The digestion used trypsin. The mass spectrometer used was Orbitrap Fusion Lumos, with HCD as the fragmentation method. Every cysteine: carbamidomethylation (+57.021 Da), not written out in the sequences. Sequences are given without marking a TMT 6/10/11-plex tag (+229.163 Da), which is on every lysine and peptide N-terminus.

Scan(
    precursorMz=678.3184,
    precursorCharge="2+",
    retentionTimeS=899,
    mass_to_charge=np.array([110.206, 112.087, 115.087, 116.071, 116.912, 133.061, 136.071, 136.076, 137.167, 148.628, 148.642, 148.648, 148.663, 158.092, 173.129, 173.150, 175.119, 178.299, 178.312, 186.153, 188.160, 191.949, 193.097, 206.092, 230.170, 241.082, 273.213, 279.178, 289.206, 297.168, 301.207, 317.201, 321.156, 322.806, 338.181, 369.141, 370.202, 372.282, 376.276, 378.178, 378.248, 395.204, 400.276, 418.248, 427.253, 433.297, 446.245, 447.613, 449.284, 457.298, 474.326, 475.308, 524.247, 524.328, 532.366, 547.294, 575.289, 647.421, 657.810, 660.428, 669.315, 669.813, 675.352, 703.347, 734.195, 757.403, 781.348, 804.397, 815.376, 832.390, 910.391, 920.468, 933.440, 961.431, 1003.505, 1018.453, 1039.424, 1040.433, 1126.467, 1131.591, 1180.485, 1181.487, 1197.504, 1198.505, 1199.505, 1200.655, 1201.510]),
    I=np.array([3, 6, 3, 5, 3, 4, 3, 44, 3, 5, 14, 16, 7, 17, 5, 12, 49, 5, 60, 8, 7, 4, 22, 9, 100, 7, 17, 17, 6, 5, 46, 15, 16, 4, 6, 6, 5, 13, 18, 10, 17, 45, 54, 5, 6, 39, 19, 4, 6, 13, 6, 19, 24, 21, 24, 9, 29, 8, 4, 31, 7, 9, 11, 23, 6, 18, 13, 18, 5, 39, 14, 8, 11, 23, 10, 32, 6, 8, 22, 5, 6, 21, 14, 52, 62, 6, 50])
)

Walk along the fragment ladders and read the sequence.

Neutral precursor mass: 1354.622 Da, from m/z 678.3184 at charge 2+.

Series: y; read from: C-terminus; start: water plus a proton (19.018):
y1 175.119: +156.101 = R
y2 338.181: +163.062 = Y
y3 395.204: +57.023 = G
y4 524.247: +129.043 = E
y6 781.348: +257.101 = a gap that fits A + W, or C(+57.02) + P, or E + Q (order open)
y7 910.391: +129.043 = E
Subtracting the last y ion from MH+: 445.24 = a gap that fits D + T, or E + S, after taking off the terminal +229.16 (order open)

b series, N-terminal end first, starting from the mass of a proton (1.007):
b1 317.201: +316.194 = S with the terminal +229.16
b2 446.245: +129.044 = E
b3 575.289: +129.044 = E
b4 703.347: +128.058 = Q
b5 832.390: +129.043 = E
b6 961.431: +129.041 = E
b7 1018.453: +57.022 = G
Remainder from the last b ion to MH+ minus water: 319.17 = a gap that fits R + Y (order open)

The matched peptide is SEEQEEGYR, calculated mass 1354.620 Da.

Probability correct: 99%
Ions assigned: {"Imm-R-NH3": 112.09, "Imm-Y": 136.08, "y1-NH3": 158.09, "y1": 175.12, "intact tag": 230.17, "a1": 289.21, "b1": 317.20, "y2-NH3": 321.16, "y2": 338.18, "y3-NH3": 378.18, "y3": 395.20, "a2": 418.25, "b2": 446.25, "y4": 524.25, "a3": 547.29, "b3": 575.29, "parent-H2O(2+)": 669.32, "parent-H2O(2+) 13C": 669.81, "a4": 675.35, "b4": 703.35, "y6": 781.35, "a5": 804.40, "b5": 832.39, "y7": 910.39, "a6": 933.44, "b6": 961.43, "b7": 1018.45}